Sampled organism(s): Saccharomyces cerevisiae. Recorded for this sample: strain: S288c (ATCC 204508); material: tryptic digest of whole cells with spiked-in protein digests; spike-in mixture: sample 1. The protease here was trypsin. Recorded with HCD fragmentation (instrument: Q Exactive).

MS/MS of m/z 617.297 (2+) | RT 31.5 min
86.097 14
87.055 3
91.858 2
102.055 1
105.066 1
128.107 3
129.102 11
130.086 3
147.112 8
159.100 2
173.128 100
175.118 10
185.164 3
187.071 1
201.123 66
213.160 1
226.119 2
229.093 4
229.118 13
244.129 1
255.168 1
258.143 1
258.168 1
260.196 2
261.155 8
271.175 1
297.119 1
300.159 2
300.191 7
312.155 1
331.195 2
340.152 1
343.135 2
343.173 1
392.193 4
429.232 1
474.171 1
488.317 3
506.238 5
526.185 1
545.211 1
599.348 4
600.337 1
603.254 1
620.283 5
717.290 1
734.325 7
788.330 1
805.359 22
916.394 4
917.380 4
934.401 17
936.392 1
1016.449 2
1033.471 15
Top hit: SIVEANNNMNK
Probability: 0.99
Could also be: none in contention
Mods: none; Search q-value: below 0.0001; Protein: DNA-directed RNA polymerase I subunit RPA190 (RPA190, P10964); Protein positions: 1431-1441; Taxon: Saccharomyces cerevisiae; Residues whose order the peaks leave open: S1-I2
Fragment annotation:
immonium L/I	86.097
immonium N	87.055
immonium E	102.055
y1-18	129.102
y1-17	130.086
y1	147.112
a2	173.128
int(IV-28)	185.164
b2	201.123
int(IV)	213.160
int(NN)	229.093
int(VE)	229.118
y2-17	244.129
y2	261.155
b3	300.191
int(NNN)	343.135
y3	392.193
b4	429.232
y4	506.238
y5-17	603.254
y5	620.283
y6-17	717.290
y6	734.325
y7-17	788.330
y7	805.359
y8-18	916.394
y8-17	917.380
y8	934.401
y9-17	1016.449
y9	1033.471